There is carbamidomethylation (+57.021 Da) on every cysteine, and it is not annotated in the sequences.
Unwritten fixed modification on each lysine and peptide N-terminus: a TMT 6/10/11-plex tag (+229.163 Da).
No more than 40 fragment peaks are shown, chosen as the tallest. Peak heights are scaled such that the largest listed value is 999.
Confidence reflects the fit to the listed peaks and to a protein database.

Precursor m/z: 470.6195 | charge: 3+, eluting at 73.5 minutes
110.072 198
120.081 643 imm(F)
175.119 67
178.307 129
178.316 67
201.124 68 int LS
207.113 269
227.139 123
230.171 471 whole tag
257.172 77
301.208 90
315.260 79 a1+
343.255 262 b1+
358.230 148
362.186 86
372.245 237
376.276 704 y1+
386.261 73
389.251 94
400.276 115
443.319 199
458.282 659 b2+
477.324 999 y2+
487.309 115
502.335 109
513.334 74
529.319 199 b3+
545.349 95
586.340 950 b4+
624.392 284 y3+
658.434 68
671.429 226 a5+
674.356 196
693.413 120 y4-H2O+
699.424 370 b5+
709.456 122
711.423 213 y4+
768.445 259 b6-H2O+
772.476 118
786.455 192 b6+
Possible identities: {"IN[Deamidated]AGLSFTK": 0.99}
Mods: deamidation on N2
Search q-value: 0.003
Observed mass: 1408.837 Da
Residues whose order the peaks leave open: none

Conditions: Organism of origin: Arabidopsis thaliana. The sample: strain: Col-4; material: seedlings; genotype: wild type; medium: half-strength Murashige and Skoog, 1% sucrose, agar; fraction: 5. Enzymatic digestion was performed using trypsin. Spectra were recorded on Orbitrap Fusion Lumos using HCD fragmentation.